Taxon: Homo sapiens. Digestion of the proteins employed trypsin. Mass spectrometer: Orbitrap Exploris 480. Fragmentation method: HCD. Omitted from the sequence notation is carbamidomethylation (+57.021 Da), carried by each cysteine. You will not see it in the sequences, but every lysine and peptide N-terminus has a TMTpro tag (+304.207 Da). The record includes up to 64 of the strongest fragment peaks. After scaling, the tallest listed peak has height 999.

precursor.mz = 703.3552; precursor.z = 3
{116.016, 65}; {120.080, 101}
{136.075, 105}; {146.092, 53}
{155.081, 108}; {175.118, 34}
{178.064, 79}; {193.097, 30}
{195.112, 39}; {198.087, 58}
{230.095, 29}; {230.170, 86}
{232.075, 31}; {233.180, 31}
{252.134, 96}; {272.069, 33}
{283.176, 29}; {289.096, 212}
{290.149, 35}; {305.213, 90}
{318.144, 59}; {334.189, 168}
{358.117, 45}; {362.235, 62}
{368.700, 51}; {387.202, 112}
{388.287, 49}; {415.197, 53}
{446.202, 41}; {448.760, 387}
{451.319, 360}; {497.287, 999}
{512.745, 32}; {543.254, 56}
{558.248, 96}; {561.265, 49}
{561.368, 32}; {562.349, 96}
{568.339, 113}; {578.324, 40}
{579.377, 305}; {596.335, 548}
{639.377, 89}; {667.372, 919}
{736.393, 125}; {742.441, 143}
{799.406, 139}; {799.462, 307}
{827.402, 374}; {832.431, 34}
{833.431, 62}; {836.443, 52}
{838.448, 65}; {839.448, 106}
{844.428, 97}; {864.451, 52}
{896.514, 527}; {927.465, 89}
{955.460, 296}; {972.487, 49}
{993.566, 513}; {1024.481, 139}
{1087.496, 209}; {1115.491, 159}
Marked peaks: {"451.319": "y1", "579.377": "y2", "742.441": "y3", "799.462": "y4", "896.514": "y5", "448.760": "y5++", "993.566": "y6", "497.287": "y6++", "362.235": "b1", "596.335": "b3", "667.372": "b4", "827.402": "b5", "955.460": "b6", "1115.491": "b7", "561.368": "y2-H2O", "562.349": "y2-NH3", "578.324": "b3-H2O", "568.339": "a3", "639.377": "a4", "799.406": "a5", "927.465": "a6", "1087.496": "a7", "155.081": "internal PG", "195.112": "internal PP", "232.075": "internal AC", "252.134": "internal PPG", "289.096": "internal CQ", "318.144": "internal PGY", "415.197": "internal PPGY", "446.202": "internal PGYQ", "543.254": "internal PPGYQ", "120.080": "immonium F", "136.075": "immonium Y", "305.213": "cleaved tag"}
Possible identities: {"GSFACQCPPGYQK": 0.99}
Chemical formula: C80[13C]14H144N20[15N]4O26S2 | Monoisotopic mass: 2107.0476 Da | Matched intensity: 80%